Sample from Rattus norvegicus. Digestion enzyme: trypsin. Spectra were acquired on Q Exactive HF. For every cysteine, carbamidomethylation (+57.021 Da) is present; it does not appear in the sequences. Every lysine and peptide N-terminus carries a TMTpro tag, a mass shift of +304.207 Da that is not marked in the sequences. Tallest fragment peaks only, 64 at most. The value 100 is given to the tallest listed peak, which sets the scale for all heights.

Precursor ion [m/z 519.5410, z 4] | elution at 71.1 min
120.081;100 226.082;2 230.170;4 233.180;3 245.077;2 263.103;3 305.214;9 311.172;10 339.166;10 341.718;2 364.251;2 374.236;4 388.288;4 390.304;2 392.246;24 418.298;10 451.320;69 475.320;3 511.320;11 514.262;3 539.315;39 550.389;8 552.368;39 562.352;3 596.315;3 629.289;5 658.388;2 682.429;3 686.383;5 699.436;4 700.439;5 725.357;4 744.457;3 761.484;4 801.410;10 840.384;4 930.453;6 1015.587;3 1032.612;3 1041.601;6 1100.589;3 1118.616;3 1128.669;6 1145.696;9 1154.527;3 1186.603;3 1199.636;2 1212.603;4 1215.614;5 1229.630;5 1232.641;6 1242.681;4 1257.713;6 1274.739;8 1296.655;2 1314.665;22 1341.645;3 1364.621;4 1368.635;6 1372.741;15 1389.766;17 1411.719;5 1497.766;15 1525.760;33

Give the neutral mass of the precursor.
2074.135 Da, the result of (m/z minus 1.00728) times 4.

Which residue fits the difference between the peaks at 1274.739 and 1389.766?
Gap 115.027: aspartate (D), residue mass 115.027.

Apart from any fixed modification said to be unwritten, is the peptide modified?
No modification to report.

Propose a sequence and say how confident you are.
SFFDELRDPNVK - very high, 99%

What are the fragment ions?
mz,ion
120.081,imm(F)
245.077,int(DE)
263.103,int(FD)
305.214,cleaved tag
311.172,int(PNV)
364.251,a1
392.246,b1
451.320,y1
511.320,a2
514.262,int(DELR)
539.315,b2
550.389,y2
658.388,a3
686.383,b3
744.457,y4-NH3
761.484,y4
801.410,b4
930.453,b5
1015.587,y6-NH3
1032.612,y6
1128.669,y7-NH3
1145.696,y7
1199.636,b7
1257.713,y8-NH3
1274.739,y8
1296.655,b8-H2O
1314.665,b8
1372.741,y9-NH3
1389.766,y9
1411.719,b9
1497.766,a10
1525.760,b10

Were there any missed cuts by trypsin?
1, located after R7.

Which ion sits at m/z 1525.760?
That peak, m/z 1525.760, is b10: the first 10 residues (SFFDELRDPN), charge 1+.